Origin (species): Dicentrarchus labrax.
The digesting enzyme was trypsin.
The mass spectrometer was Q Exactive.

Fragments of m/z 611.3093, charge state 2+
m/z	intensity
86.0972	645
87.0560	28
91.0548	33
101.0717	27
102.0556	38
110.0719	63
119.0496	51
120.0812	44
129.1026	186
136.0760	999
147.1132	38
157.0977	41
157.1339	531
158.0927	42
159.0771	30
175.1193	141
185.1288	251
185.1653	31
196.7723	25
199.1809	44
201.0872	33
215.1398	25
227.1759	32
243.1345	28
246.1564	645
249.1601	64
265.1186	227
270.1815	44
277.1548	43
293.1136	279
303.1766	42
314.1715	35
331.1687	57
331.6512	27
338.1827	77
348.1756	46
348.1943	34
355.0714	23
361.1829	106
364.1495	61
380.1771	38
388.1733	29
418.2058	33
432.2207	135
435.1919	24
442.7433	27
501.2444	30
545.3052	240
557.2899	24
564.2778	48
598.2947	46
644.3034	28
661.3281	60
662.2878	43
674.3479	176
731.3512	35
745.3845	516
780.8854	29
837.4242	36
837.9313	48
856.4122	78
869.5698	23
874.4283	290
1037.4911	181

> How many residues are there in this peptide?
11 residues long.

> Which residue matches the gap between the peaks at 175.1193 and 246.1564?
Gap: 71.0371 | Match: alanine (A) | Residue mass: 71.0371

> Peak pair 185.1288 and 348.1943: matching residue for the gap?
Observed 163.0655, residue mass 163.0633, matched to tyrosine (Y).

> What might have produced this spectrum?
ALYEAELADAR (confident)

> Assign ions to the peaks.
175.1193 y1 | 246.1564 y2 | 361.1829 y3 | 432.2207 y4 | 545.3052 y5 | 674.3479 y6 | 745.3845 y7 | 874.4283 y8 | 1037.4911 y9 | 185.1288 b2 | 348.1943 b3 | 158.0927 y1-NH3 | 856.4122 y8-H2O | 157.1339 a2 | 201.0872 internal EA | 215.1398 internal EL-CO | 243.1345 internal EL | 249.1601 internal LY-CO | 265.1186 internal YE-CO | 277.1548 internal LY | 293.1136 internal YE | 314.1715 internal AEL | 364.1495 internal YEA | 86.0972 L/I immonium | 102.0556 E immonium | 136.0760 Y immonium